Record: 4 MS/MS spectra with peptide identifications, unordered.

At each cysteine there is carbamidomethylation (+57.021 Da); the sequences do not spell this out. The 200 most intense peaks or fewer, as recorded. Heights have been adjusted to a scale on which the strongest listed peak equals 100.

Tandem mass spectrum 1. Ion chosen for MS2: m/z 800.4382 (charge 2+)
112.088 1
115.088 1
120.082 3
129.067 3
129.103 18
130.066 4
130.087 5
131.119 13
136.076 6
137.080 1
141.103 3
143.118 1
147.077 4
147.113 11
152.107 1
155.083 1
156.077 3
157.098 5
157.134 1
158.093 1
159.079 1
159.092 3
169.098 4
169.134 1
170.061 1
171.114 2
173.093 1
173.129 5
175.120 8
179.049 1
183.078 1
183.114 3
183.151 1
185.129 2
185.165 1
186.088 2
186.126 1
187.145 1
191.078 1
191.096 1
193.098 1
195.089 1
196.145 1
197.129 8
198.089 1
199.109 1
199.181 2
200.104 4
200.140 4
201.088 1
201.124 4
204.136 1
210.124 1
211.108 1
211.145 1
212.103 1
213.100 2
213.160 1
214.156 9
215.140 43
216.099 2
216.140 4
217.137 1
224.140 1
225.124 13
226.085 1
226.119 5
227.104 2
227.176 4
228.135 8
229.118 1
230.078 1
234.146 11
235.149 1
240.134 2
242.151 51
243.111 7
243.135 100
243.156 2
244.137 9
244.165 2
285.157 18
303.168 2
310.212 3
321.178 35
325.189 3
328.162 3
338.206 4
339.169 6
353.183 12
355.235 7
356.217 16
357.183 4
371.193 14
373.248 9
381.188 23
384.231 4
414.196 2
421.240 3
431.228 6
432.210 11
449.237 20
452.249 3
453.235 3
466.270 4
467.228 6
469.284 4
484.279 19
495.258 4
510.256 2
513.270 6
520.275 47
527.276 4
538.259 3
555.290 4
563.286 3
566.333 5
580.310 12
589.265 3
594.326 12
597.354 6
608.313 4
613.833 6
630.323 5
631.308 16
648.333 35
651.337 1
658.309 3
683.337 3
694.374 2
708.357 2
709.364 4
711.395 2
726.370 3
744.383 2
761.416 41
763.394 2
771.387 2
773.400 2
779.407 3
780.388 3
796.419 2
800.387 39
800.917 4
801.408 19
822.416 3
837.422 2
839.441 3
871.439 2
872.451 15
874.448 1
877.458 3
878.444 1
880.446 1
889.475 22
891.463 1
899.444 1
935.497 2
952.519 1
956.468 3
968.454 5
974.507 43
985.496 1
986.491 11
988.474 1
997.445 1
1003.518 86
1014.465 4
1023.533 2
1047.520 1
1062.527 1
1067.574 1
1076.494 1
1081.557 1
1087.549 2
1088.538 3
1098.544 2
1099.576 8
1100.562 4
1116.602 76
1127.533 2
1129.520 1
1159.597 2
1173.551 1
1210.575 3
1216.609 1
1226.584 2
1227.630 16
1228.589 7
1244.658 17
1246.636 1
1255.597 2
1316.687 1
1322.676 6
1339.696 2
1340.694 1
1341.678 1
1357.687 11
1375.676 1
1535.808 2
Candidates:
1) LELQLNQLQAQSSK (prob. 0.99)
Precursor mass error: -0.6 ppm
Matched intensity: 62%
Ion assignments: 129.103 [y1-H2O]; 130.087 [y1-NH3]; 147.113 [y1]; 198.089 [internal-QS-H2O]; 200.104 [internal-QA]; 200.140 [internal-LN-CO]; 214.156 [internal-LQ-CO]; 215.140 [a2]; 216.099 [internal-QS]; 225.124 [b2-H2O]; 228.135 [internal-LN]; 234.146 [y2]; 235.149 [y2 13C]; 242.151 [internal-LQ]; 243.111 [internal-NQ]; 243.135 [b2]; 243.156 [internal-LQ 13C]; 244.137 [b2 13C]; 303.168 [y3-H2O]; 321.178 [y3]; 328.162 [internal-QAQ]; 338.206 [b3-H2O]; 353.183 [internal-ELQ-H2O]; 355.235 [internal-LQL]; 356.217 [b3]; 371.193 [internal-ELQ]; 431.228 [y4-H2O]; 432.210 [y4-NH3]; 449.237 [y4]; 466.270 [b4-H2O]; 484.279 [b4]; 520.275 [y5]; 597.354 [b5]; 613.833 [y11-H2O^2]; 630.323 [y6-H2O]; 631.308 [y6-NH3]; 648.333 [y6]; 694.374 [b6-NH3]; 744.383 [y7-NH3]; 761.416 [y7]; 872.451 [y8-NH3]; 889.475 [y8]; 986.491 [y9-NH3]; 1003.518 [y9]; 1099.576 [y10-NH3]; 1116.602 [y10]; 1227.630 [y11-NH3]; 1244.658 [y11]

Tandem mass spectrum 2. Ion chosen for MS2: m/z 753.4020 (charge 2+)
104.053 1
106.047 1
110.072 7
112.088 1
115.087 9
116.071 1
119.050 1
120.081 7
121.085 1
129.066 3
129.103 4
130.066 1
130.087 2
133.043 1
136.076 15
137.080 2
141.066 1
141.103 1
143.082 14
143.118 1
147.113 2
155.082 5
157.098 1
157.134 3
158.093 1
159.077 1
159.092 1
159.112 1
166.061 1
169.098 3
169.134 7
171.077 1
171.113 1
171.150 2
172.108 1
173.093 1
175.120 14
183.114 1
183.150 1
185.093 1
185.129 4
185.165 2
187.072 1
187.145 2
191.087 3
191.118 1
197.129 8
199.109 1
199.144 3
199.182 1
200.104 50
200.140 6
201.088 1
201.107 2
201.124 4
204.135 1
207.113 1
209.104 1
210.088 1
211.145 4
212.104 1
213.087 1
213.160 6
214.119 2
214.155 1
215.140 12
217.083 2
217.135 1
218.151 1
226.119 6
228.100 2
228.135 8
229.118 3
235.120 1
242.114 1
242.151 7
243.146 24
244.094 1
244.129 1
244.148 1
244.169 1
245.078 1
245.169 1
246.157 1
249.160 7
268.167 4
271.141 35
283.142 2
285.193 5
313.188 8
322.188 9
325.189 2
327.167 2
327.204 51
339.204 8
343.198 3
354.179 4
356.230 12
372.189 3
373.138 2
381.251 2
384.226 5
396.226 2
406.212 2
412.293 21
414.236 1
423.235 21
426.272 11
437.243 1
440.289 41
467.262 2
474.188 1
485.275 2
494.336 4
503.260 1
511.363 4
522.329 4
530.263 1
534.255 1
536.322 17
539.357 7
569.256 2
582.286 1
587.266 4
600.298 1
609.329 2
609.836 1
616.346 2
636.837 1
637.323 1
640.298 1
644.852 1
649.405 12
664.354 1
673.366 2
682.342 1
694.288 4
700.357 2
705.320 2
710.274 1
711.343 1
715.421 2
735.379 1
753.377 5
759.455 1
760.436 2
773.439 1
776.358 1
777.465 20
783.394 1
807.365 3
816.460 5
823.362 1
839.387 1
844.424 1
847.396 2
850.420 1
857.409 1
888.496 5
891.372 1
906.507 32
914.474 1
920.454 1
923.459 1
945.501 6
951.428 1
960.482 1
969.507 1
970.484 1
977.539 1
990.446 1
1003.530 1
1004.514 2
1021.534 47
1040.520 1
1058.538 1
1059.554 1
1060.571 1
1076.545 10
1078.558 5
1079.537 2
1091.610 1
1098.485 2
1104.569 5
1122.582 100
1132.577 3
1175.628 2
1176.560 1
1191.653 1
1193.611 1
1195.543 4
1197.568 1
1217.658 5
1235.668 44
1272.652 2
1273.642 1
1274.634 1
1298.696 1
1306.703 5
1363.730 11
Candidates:
1) AAGALTDEQLLTFR (prob. 0.99)
Precursor mass error: +0.6 ppm
Matched intensity: 59%
Ion assignments: 112.088 [immonium R-NH3]; 115.087 [a2]; 120.081 [immonium F]; 121.085 [immonium F 13C]; 129.066 [internal-AG]; 143.082 [b2]; 157.134 [internal-AL-CO]; 158.093 [y1-NH3]; 172.108 [a3]; 175.120 [y1]; 185.129 [internal-AL]; 187.145 [internal-LT-CO]; 197.129 [internal-LT-H2O]; 200.104 [b3]; 201.107 [b3 13C]; 214.155 [internal-QL-CO]; 215.140 [internal-LT]; 217.083 [internal-TD]; 242.151 [internal-QL]; 243.146 [a4]; 244.148 [a4 13C]; 245.078 [internal-DE]; 271.141 [b4]; 313.188 [internal-AGAL]; 322.188 [y2]; 343.198 [internal-GALT]; 356.230 [a5]; 373.138 [internal-DEQ]; 384.226 [b5]; 406.212 [y3-NH3]; 423.235 [y3]; 467.262 [b6-H2O]; 474.188 [internal-TDEQ]; 485.275 [b6]; 536.322 [y4]; 582.286 [b7-H2O]; 600.298 [b7]; 609.329 [y10-H2O^2]; 609.836 [y10-H2O^2 13C]; 644.852 [y11-H2O^2]; 649.405 [y5]; 673.366 [y12-H2O^2]; 759.455 [y6-H2O]; 760.436 [y6-NH3]; 777.465 [y6]; 839.387 [b9-H2O]; 857.409 [b9]; 888.496 [y7-H2O]; 906.507 [y7]; 970.484 [b10]; 1003.530 [y8-H2O]; 1004.514 [y8-NH3]; 1021.534 [y8]; 1104.569 [y9-H2O]; 1122.582 [y9]; 1217.658 [y10-H2O]; 1235.668 [y10]; 1306.703 [y11]; 1363.730 [y12]

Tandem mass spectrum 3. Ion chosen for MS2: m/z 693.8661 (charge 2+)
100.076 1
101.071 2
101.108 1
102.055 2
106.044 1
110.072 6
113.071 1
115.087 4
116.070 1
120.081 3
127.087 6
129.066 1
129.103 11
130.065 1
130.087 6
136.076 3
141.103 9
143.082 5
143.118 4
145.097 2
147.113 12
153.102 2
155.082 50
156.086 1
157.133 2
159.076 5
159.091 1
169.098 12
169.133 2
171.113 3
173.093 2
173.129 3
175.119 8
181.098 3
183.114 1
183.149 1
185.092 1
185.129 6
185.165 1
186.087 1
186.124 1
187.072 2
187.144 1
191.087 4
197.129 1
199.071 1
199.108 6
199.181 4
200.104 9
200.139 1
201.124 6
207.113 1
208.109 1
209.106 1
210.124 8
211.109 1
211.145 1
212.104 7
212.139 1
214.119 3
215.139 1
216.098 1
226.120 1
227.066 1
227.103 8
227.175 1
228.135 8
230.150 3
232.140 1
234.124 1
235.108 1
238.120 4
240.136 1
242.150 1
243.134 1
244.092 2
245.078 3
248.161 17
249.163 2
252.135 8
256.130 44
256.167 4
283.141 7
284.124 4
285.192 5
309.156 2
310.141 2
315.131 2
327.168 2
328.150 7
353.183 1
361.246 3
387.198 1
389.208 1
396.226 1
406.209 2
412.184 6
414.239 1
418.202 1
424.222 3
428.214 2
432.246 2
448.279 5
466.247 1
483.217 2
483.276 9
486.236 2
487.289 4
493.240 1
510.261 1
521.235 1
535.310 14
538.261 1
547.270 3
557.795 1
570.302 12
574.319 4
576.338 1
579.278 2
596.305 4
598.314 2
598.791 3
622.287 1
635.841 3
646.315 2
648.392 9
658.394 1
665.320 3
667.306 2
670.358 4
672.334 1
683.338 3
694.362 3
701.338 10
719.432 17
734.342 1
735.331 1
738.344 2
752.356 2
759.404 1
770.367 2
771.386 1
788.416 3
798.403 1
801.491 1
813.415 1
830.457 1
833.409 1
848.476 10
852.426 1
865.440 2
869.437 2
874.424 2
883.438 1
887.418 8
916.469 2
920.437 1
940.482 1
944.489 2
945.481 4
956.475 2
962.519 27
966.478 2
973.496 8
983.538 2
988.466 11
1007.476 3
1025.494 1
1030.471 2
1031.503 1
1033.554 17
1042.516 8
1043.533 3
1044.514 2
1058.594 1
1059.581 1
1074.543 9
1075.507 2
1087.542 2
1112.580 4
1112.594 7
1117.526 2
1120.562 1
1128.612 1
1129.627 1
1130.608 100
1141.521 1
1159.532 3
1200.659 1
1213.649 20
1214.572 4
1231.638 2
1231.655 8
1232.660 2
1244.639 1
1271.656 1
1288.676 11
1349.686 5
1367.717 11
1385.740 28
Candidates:
1) PGTPANEALSSLTK isolated at M+1 (prob. 0.90)
Matched intensity: 60%
Ion assignments: 101.108 [immonium K]; 102.055 [immonium E]; 127.087 [a2]; 129.103 [y1-H2O]; 130.087 [y1-NH3]; 141.103 [internal-PA-CO]; 147.113 [y1]; 155.082 [b2]; 156.086 [b2 13C]; 157.133 [internal-AL-CO]; 159.076 [internal-GT]; 169.098 [internal-PA]; 171.113 [internal-TP-CO]; 173.129 [internal-LS-CO]; 181.098 [internal-TP-H2O]; 183.114 [internal-LS-H2O]; 185.129 [internal-AL]; 186.087 [internal-AN]; 187.144 [internal-LT-CO]; 197.129 [internal-LT-H2O]; 199.108 [internal-TP]; 201.124 [internal-LS]; 215.139 [internal-LT]; 216.098 [internal-NE-CO]; 228.135 [a3]; 230.150 [y2-H2O]; 238.120 [b3-H2O]; 244.092 [internal-NE]; 248.161 [y2]; 249.163 [y2 13C]; 256.130 [b3]; 283.141 [internal-PAN]; 315.131 [internal-ANE]; 327.168 [internal-GTPA]; 353.183 [b4]; 361.246 [y3]; 396.226 [a5]; 406.209 [b5-H2O]; 412.184 [internal-PANE]; 424.222 [b5]; 428.214 [internal-NEAL]; 448.279 [y4]; 521.235 [b6-NH3]; 535.310 [y5]; 538.261 [b6]; 596.305 [internal-PANEAL]; 635.841 [y13-H2O^2]; 648.392 [y6]; 667.306 [b7]; 719.432 [y7]; 738.344 [b8]; 830.457 [y8-H2O]; 848.476 [y8]; 962.519 [y9]; 1007.476 [b11-H2O]; 1025.494 [b11]; 1033.554 [y10]; 1112.594 [y11-H2O]; 1120.562 [b12-H2O]; 1130.608 [y11]; 1213.649 [y12-H2O]; 1231.655 [y12]; 1232.660 [y12 13C]; 1271.656 [y13-NH3]; 1288.676 [y13]; 1385.740 [p]

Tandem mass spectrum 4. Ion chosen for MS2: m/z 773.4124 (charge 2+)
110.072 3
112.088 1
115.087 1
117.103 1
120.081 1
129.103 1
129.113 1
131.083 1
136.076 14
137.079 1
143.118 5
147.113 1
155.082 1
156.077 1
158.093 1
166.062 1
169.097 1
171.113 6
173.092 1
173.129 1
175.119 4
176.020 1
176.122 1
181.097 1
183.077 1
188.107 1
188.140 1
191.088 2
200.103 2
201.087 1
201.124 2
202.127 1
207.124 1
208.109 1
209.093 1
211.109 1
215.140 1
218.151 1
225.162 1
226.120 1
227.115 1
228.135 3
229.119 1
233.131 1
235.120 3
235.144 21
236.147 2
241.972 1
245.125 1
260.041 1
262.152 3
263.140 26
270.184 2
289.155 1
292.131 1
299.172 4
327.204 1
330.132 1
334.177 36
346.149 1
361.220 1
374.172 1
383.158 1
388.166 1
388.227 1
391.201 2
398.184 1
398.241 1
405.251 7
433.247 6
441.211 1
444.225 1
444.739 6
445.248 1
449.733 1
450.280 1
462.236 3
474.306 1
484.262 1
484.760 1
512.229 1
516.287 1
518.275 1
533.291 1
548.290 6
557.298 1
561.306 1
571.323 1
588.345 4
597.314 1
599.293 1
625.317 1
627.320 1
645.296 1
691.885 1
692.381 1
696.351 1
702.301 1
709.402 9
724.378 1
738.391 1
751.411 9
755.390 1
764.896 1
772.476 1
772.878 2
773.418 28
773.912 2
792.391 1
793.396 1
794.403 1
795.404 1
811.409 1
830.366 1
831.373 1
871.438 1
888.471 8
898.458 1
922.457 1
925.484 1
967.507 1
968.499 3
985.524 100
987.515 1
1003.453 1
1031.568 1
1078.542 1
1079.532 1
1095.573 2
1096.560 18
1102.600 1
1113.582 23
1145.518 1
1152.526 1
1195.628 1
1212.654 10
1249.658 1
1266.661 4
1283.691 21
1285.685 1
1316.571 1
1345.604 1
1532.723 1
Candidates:
1) YVAVQPHYNLVSR (prob. 0.99)
Precursor mass error: +0.2 ppm
Matched intensity: 86%
Ion assignments: 110.072 [immonium H]; 112.088 [immonium R-NH3]; 129.113 [immonium R]; 136.076 [immonium Y]; 137.079 [immonium Y 13C]; 143.118 [internal-VA-CO]; 158.093 [y1-NH3]; 171.113 [internal-VA]; 175.119 [y1]; 176.122 [y1 13C]; 207.124 [internal-PH-CO]; 226.120 [internal-QP]; 228.135 [internal-VQ]; 235.120 [internal-PH]; 235.144 [a2]; 236.147 [a2 13C]; 262.152 [y2]; 263.140 [b2]; 270.184 [internal-VAV]; 299.172 [internal-AVQ]; 327.204 [internal-NLV]; 334.177 [b3]; 361.220 [y3]; 391.201 [internal-YNL]; 398.184 [internal-PHY]; 398.241 [internal-VAVQ]; 405.251 [a4]; 433.247 [b4]; 444.739 [y7^2]; 474.306 [y4]; 484.262 [y8-H2O^2]; 512.229 [internal-PHYN]; 548.290 [y9-H2O^2]; 557.298 [y9^2]; 561.306 [b5]; 571.323 [y5-NH3]; 588.345 [y5]; 691.885 [y12^2]; 692.381 [y12^2 13C]; 724.378 [internal-PHYNLV]; 751.411 [y6]; 764.896 [p-NH3^2]; 773.418 [p^2]; 871.438 [y7-NH3]; 888.471 [y7]; 967.507 [y8-H2O]; 968.499 [y8-NH3]; 985.524 [y8]; 1095.573 [y9-H2O]; 1096.560 [y9-NH3]; 1113.582 [y9]; 1195.628 [y10-NH3]; 1212.654 [y10]; 1266.661 [b11-H2O]; 1283.691 [y11]

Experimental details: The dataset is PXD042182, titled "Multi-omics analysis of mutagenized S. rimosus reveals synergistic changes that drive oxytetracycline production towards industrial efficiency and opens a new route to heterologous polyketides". The specimen is from Streptomyces rimosus subsp. rimosus. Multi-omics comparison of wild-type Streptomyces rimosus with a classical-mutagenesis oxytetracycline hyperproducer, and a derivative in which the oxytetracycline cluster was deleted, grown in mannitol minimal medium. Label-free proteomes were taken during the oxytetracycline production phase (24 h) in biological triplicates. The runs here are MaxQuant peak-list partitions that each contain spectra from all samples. Protease for the digest: trypsin. Acquisition instrument: Q Exactive HF. These are deconvoluted peaks, so an ion of higher charge, the precursor included, can appear at its 1+ m/z.